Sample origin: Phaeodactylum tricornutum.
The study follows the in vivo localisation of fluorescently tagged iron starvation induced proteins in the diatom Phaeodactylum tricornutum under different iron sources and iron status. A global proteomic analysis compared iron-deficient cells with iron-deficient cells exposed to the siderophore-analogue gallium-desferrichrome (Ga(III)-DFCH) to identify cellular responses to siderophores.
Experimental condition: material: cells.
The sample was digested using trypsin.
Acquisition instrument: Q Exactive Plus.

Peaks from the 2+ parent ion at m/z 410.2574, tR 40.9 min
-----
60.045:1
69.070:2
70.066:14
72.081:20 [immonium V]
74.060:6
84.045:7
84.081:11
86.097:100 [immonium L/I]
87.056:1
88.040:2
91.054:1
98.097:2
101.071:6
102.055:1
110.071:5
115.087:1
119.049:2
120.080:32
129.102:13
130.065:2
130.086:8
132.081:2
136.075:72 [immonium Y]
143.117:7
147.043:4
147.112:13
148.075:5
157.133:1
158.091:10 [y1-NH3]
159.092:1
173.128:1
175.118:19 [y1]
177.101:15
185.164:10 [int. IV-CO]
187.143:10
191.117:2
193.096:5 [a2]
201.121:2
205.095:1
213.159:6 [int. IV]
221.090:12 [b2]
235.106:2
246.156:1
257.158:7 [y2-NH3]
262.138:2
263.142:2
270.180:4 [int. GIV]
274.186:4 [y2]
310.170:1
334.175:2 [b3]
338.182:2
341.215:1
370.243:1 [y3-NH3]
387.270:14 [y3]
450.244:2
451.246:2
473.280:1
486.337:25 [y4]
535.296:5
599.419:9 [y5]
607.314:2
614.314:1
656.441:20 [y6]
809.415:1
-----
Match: YGIVLVR
Reliability: 0.99
Other possibilities: nothing close
Theoretical neutral mass: 818.5014 Da
Mass error: -1.4 ppm
Explained intensity: 62%
Bonds covered: 6 of 6
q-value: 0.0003
Taxon: Phaeodactylum tricornutum